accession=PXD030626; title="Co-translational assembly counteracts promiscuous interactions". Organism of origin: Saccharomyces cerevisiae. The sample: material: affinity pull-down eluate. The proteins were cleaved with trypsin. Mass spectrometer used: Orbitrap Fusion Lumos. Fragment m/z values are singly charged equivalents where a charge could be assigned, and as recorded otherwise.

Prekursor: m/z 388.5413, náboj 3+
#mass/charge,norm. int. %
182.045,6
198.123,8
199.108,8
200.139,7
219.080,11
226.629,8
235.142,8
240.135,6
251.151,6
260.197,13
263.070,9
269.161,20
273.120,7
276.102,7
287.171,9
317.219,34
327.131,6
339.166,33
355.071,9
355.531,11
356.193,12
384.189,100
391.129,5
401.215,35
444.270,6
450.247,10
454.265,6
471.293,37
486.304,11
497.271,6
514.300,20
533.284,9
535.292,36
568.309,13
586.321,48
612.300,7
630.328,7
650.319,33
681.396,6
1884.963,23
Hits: {"KSANIDM(+15.99)AGLK": "99%"}
Modified residues: oxidation on M7 | Calculated monoisotopic mass: 1162.6016 Da | Error: +0.4 ppm | Matched intensity: 71% | Cleavages seen: 6 of 10 | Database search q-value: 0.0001 | Protein match: Nucleoporin NUP159 (NUP159, P40477) | Position in protein: 830-840 | Order taken from the database: K1-A3, M7-A8, L10-K11
Assignments: [(198.123, "b2-H2O"), (199.108, "b2-NH3"), (219.080, "internal M(+15.99)A"), (260.197, "y2"), (263.070, "internal DM(+15.99)"), (269.161, "b3-H2O"), (273.120, "internal SAN"), (276.102, "internal M(+15.99)AG"), (287.171, "b3"), (317.219, "y3"), (384.189, "b4-NH3"), (391.129, "internal DM(+15.99)AG"), (401.215, "b4"), (471.293, "y5-CH4SO"), (486.304, "a5"), (497.271, "b5-NH3"), (514.300, "b5"), (535.292, "y5"), (586.321, "y6-CH4SO"), (612.300, "b6-NH3"), (650.319, "y6")]